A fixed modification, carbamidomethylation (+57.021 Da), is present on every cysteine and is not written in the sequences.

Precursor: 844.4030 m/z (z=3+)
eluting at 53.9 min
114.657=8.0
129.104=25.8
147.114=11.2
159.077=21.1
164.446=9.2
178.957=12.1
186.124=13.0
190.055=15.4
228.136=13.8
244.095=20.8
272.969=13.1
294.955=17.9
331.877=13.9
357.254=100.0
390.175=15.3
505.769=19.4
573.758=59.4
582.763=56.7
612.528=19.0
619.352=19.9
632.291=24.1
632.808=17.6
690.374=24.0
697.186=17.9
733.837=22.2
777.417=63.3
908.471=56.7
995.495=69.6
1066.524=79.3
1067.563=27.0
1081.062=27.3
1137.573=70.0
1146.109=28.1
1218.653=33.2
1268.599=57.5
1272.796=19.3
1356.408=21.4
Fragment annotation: y1 at 147.114 | y3 at 357.254 | y5 at 619.352 | y6 at 690.374 | y7 at 777.417 | y8 at 908.471 | y9 at 995.495 | y10 at 1066.524 | y11 at 1137.573 | y12 at 1268.599 | b2 at 159.077 | b12++ at 582.763 | b13++ at 632.291 | y1-H2O at 129.104 | b12-H2O++ at 573.758 | internal-GK at 186.124 | internal-QV at 228.136
Shortlist:
- SASDSSGKQSTQVMAASMSAFDPLK 99%
Modified residues: none | Chemical formula: C104H171N29O40S2 | Residues the ladder does not order: S1-A2, S3-Q12, F21-D22, P23-L24

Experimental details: Derived from Homo sapiens. The peptides result from digestion with trypsin. Tandem mass spectra were obtained by HCD.